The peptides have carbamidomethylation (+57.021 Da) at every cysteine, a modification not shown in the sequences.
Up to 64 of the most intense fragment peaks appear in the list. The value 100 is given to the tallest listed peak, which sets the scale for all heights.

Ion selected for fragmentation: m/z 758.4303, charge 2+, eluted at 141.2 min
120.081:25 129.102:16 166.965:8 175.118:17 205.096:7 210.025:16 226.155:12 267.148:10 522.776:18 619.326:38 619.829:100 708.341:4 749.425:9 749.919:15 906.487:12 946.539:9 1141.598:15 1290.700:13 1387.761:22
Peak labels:
mz,ion
175.12,y(1)
946.54,y(8)
1290.70,y(12)
1387.76,y(13)
226.16,b(2)
749.43,parent-H2O^2
749.92,parent-NH3^2
Sequence: KPSASVLVELYPGR
Estimated confidence: probable, 90%
Not ruled out: -
Theoretical neutral mass: 1514.8457 Da
From protein: Flagellar M-ring protein (fliF, Q88ET4)
Location: 187-200
Organism: Pseudomonas putida
Observed mass: 1514.846 Da

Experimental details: The sample was sourced from Pseudomonas putida KT2440. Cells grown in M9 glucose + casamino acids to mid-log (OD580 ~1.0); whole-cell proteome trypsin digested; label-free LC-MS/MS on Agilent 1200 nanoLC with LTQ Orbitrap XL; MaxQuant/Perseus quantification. Sample details: strain: PaW85 (KT2440 isogenic); material: whole cells; genotype: truA deletion; medium: M9 glucose + casamino acids; time: mid-log phase. Digestion of the proteins employed trypsin. Measured on LTQ Orbitrap XL.